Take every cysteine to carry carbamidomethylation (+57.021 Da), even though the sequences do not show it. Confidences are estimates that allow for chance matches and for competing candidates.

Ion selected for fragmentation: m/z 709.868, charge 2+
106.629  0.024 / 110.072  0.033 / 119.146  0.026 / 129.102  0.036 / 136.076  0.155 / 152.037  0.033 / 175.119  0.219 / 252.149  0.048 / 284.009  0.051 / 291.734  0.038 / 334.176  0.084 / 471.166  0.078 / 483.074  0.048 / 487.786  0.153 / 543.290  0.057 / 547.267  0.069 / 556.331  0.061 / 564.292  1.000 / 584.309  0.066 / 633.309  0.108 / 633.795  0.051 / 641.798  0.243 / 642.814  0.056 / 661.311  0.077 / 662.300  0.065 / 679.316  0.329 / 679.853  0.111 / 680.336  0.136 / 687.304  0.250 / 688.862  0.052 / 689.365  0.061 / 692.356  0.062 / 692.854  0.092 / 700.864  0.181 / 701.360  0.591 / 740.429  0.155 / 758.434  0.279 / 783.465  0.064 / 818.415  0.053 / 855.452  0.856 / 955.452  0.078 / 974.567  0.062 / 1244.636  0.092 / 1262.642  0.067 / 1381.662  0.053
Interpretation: LGYIHRN[+0.9840]FAGNR (fair, 70%)
Observed mass: 1417.721 Da
Annotated peaks:
106.629  0.024 "unknown" / 110.072  0.033 "imm H" / 119.146  0.026 "unknown" / 129.102  0.036 "unknown" / 136.076  0.155 "imm Y" / 152.037  0.033 "unknown" / 175.119  0.219 "y1" / 252.149  0.048 "unknown" / 284.009  0.051 "unknown" / 291.734  0.038 "unknown" / 334.176  0.084 "b3" / 471.166  0.078 "unknown" / 483.074  0.048 "unknown" / 487.786  0.153 "unknown" / 543.290  0.057 "y9++" / 547.267  0.069 "y5-NH3" / 556.331  0.061 "a5" / 564.292  1.000 "y5" / 584.309  0.066 "b5" / 633.309  0.108 "unknown" / 633.795  0.051 "unknown" / 641.798  0.243 "unknown" / 642.814  0.056 "unknown" / 661.311  0.077 "unknown" / 662.300  0.065 "y6-NH3" / 679.316  0.329 "y6" / 679.853  0.111 "unknown" / 680.336  0.136 "unknown" / 687.304  0.250 "unknown" / 688.862  0.052 "unknown" / 689.365  0.061 "unknown" / 692.356  0.062 "unknown" / 692.854  0.092 "unknown" / 700.864  0.181 "prec-H2O++" / 701.360  0.591 "prec-NH3++" / 740.429  0.155 "b6" / 758.434  0.279 "unknown" / 783.465  0.064 "unknown" / 818.415  0.053 "unknown" / 855.452  0.856 "b7" / 955.452  0.078 "y8-NH3" / 974.567  0.062 "unknown" / 1244.636  0.092 "b11" / 1262.642  0.067 "unknown" / 1381.662  0.053 "unknown"

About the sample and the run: Source species: Homo sapiens. Recorded for this sample: strain: HepG2; material: cell lysate; extract: biotinylated RNA probe streptavidin pull-down; fraction: gel band 02. Digested with trypsin. Measurements were performed with Orbitrap Fusion Lumos as the instrument.